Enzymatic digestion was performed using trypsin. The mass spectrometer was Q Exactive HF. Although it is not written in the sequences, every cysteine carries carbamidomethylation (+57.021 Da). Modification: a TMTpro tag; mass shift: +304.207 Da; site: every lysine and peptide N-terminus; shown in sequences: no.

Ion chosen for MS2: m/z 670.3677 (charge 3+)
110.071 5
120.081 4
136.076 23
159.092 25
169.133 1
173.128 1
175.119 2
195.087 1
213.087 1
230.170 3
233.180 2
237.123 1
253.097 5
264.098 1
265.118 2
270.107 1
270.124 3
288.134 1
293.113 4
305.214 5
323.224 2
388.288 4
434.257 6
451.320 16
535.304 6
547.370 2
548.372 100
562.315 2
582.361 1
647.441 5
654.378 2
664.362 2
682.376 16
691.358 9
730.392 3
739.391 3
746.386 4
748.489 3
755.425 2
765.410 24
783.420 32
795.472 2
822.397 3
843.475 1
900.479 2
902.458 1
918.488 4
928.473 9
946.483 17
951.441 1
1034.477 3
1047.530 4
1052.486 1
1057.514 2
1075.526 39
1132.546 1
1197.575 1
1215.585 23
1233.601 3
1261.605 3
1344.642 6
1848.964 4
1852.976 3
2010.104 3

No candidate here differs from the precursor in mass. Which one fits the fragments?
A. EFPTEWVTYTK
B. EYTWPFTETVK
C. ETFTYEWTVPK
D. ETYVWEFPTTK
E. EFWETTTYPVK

ETFTYEWTVPK (C). Totals of matched b and y ions: 2 for A, 2 for B, 12 for C, 3 for D and 3 for E.

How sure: 99%
Annotation: 548.372 (y2); 1075.526 (b6); 783.420 (b4); 159.092 (imm. W); 765.410 (b4-H2O); 136.076 (imm. Y); 946.483 (b5); 451.320 (y1); 682.376 (b3); 928.473 (b5-H2O); 1344.642 (b8-H2O); 535.304 (b2); 434.257 (b1); 647.441 (y3); 305.214 (cleaved tag); 1047.530 (a6); 918.488 (a5); 293.113 (YE internal); 120.081 (imm. F); 270.124 (WT-H2O internal); 748.489 (y4); 1261.605 (b7); 265.118 (TY internal); 654.378 (a3); 755.425 (a4); 664.362 (y8^2); 1057.514 (b6-H2O); 237.123 (TY-CO internal); 288.134 (WT internal)
Probable co-eluting peptide: GAEEMETVIPVDIM[+15.9949]R (3+), giving 175.119 (y1); 562.315 (b3); 691.358 (b4); 746.386 (y6); 822.397 (b5); 951.441 (b6); 1052.486 (b7)